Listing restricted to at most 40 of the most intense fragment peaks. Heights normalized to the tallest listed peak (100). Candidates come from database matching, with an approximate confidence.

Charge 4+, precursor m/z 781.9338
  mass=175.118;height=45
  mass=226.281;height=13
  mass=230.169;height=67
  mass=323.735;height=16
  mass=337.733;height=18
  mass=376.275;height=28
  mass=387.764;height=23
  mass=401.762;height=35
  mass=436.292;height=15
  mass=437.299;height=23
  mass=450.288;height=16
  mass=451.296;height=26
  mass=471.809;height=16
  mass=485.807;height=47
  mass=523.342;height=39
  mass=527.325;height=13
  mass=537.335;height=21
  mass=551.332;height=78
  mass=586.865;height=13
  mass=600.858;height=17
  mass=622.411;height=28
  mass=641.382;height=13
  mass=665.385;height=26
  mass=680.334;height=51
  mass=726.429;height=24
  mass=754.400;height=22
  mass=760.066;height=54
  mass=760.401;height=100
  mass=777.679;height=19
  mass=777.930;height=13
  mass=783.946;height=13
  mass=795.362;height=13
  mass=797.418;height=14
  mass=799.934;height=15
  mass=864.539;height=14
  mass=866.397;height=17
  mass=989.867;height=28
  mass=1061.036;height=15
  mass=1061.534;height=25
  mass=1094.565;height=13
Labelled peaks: 230.169 (tag ion), 337.733 (b2++), 376.275 (y1), 401.762 (b3++), 451.296 (b4++), 523.342 (y2), 551.332 (b6++), 622.411 (y3), 726.429 (y8++), 754.400 (b14+++), 777.679 (precursor-NH3++++), 777.930 (precursor-NH3++++ isotope), 783.946 (y9++), 797.418 (b15+++), 864.539 (y5)
Peptide candidates:
* (+229.16)-K(+229.16)SQVAELNDDDK(+229.16)DDEIVFK(+229.16) - very high
Share of listed intensity explained: 40%
Stretches of unproven order: K1-S2, A5-E6, L7-D10, K12-D14

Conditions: Sample from Homo sapiens. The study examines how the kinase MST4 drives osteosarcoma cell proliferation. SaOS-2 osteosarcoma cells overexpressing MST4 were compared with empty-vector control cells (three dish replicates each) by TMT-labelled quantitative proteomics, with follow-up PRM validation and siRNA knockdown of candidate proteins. Sample details: strain: SaOS-2; material: osteosarcoma cells; tmt mix: MST4 overexpression and empty vector control, three replicates each. Protease for the digest: trypsin. Run on Orbitrap Fusion, fragmented with HCD.